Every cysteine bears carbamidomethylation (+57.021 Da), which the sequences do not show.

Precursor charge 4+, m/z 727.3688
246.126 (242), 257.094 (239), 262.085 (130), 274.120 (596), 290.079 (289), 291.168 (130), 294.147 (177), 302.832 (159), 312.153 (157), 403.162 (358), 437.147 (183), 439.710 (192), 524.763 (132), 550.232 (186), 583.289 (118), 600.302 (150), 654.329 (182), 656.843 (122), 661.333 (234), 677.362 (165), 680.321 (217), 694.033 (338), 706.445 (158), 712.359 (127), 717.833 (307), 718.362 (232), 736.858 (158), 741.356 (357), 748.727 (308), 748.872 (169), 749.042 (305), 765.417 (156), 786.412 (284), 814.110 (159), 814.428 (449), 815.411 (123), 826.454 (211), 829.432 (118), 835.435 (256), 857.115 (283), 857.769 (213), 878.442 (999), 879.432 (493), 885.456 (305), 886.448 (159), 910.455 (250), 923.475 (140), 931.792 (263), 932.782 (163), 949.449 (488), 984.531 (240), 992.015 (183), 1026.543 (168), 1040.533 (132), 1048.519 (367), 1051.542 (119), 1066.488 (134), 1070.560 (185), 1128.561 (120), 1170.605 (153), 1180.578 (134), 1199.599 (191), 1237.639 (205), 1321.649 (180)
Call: ICEFLGRPLGEEALSSVVAHSAFAAM(+15.99)K, probability 99%
PTMs: oxidation on M26; Molecular formula: C128H204N34O39S2; Calculated mass: 2905.4466 Da; Precursor error: -0.2 ppm; Share of listed intensity explained: 49%; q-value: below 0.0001; Measured neutral mass: 2905.446 Da
Interpreted peaks: 294.147 is y2, 583.289 is y5, 654.329 is y6, 741.356 is y7, 439.710 is y8(2+), 949.449 is y9, 1048.519 is y10, 524.763 is y10(2+), 1321.649 is y13, 661.333 is y13(2+), 748.727 is y22(3+), 786.412 is y23(3+), 835.435 is y24(3+), 878.442 is y25(3+), 931.792 is y26(3+), 274.120 is b2, 403.162 is b3, 550.232 is b4, 736.858 is b13(2+), 677.362 is y7-CH4SO, 885.456 is y9-CH4SO, 1170.605 is y23-NH3(2+), 246.126 is a2, 262.085 is internal CE-CO, 290.079 is internal CE, 437.147 is internal CEF

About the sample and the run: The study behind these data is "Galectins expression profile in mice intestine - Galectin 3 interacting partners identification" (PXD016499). Source species: Mus musculus. Conditions of this sample: strain: C57BL/6; material: jejunum enterocytes. Protein digestion was performed with trypsin. Dissociation method: HCD.